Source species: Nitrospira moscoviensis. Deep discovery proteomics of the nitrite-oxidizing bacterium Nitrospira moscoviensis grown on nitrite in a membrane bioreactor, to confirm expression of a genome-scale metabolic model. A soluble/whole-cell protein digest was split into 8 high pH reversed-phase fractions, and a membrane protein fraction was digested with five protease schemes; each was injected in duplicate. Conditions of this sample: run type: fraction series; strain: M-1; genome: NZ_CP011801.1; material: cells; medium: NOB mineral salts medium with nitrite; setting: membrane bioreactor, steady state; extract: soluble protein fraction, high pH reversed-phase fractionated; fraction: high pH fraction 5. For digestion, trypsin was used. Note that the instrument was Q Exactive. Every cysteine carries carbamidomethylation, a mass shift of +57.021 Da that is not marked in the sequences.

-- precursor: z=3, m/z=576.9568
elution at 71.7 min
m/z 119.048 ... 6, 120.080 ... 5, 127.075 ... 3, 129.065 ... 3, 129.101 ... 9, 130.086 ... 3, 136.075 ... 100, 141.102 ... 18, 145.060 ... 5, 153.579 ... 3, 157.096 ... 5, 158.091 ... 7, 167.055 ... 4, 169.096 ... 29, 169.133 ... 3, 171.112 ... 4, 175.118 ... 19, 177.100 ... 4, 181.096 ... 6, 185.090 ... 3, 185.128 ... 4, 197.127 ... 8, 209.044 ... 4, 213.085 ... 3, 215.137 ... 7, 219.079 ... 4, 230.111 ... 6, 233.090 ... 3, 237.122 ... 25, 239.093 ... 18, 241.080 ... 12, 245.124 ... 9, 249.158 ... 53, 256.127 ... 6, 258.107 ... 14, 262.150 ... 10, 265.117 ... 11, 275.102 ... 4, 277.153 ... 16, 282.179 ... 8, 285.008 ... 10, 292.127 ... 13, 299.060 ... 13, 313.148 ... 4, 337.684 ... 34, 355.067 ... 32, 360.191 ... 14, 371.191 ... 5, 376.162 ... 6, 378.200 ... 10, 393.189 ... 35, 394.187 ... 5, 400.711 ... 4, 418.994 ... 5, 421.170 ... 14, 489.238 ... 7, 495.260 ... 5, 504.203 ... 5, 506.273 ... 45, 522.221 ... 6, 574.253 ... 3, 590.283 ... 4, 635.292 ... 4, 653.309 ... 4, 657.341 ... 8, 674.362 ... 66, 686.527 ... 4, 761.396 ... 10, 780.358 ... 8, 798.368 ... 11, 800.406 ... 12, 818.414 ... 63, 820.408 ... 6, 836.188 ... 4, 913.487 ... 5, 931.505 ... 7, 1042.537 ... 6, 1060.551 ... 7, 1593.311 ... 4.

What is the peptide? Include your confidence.
YLTYQEIGSPAIMSR [firm]

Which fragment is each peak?
136.075 [immonium Y] | 141.102 [PA-CO internal] | 145.060 [GS internal] | 157.096 [SP-CO internal] | 158.091 [y1-NH3] | 169.096 [PA internal] | 171.112 [IG internal] | 175.118 [y1] | 185.090 [SP internal] | 185.128 [AI internal] | 197.127 [LT-H2O internal] | 215.137 [LT internal] | 219.079 [MS internal] | 230.111 [QE-CO internal] | 237.122 [TY-CO internal] | 245.124 [y2-NH3] | 249.158 [a2] | 256.127 [SPA internal] | 258.107 [QE internal] | 262.150 [y2] | 265.117 [TY internal] | 277.153 [b2] | 282.179 [PAI internal] | 292.127 [YQ internal] | 313.148 [GSPA internal] | 337.684 [y6++] | 360.191 [b3-H2O] | 371.191 [QEI internal] | 376.162 [y3-NH3] | 378.200 [b3] | 393.189 [y3] | 421.170 [YQE internal] | 506.273 [y4] | 657.341 [y6-NH3] | 674.362 [y6] | 761.396 [y7] | 780.358 [b6-H2O] | 798.368 [b6] | 800.406 [y8-H2O] | 818.414 [y8] | 913.487 [y9-H2O] | 931.505 [y9] | 1042.537 [y10-H2O] | 1060.551 [y10]